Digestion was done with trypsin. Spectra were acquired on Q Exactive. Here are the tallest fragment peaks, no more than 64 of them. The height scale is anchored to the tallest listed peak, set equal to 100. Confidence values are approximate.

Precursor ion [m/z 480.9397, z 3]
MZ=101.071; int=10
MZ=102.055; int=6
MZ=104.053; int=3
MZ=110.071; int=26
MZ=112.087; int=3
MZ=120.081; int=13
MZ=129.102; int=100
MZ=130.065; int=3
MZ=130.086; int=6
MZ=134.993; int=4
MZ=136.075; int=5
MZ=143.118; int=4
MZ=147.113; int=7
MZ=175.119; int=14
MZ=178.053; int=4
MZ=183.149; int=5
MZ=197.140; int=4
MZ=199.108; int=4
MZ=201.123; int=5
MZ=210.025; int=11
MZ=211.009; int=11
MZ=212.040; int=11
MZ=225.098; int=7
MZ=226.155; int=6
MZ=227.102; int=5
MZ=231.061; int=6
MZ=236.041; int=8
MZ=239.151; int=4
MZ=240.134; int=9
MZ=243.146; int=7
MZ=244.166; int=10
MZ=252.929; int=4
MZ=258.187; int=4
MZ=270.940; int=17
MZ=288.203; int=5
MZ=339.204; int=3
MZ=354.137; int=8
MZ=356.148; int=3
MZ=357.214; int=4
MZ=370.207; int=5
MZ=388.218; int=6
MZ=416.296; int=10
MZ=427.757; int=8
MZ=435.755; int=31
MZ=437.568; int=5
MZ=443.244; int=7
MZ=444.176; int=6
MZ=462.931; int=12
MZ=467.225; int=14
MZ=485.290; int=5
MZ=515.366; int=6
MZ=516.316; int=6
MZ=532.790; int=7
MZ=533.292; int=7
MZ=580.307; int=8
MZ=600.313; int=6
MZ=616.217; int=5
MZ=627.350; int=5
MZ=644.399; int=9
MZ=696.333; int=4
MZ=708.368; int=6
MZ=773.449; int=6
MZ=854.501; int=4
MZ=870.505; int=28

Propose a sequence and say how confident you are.
LKDDVPEEVKLR
Estimated confidence: confident

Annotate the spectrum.
175.119 y1; 288.203 y2; 416.296 y3; 515.366 y4; 258.187 y4²⁺; 773.449 y6; 870.505 y7; 435.755 y7²⁺; 485.290 y8²⁺; 600.313 y10²⁺; 443.244 y11³⁺; 357.214 b3; 339.204 b3-H2O; 356.148 int(PEE); 102.055 Imm-E; 112.087 Imm-R-NH3